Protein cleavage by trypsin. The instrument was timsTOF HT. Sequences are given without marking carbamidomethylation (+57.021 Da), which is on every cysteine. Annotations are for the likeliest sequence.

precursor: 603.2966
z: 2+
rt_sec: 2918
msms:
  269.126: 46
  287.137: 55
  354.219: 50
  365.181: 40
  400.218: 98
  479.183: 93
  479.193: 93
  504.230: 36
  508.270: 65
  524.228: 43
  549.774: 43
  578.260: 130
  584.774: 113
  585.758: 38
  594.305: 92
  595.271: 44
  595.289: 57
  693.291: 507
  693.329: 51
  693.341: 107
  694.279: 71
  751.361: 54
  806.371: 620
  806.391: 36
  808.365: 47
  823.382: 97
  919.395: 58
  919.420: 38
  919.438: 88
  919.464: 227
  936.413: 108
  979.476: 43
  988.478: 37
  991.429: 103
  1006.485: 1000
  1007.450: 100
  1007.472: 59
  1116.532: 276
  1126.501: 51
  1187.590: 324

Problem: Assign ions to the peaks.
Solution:
y4	479.19
y5 +V	578.26
y6 +D	693.29
y7 +I	806.37
y8 +L	919.46
y9 +S	1006.49
b3 +AQS	287.14
b4 +L	400.22
y9-H2O	988.48
y10-H2O	1116.53
b3-H2O	269.13

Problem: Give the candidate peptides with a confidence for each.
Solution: AQSLIDVCGDK 0.99

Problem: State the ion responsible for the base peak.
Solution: Ion y9 is the peak at m/z 1006.485: the last 9 residues (SLIDVCGDK), charge 1+.

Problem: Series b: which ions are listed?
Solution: b3 and b4.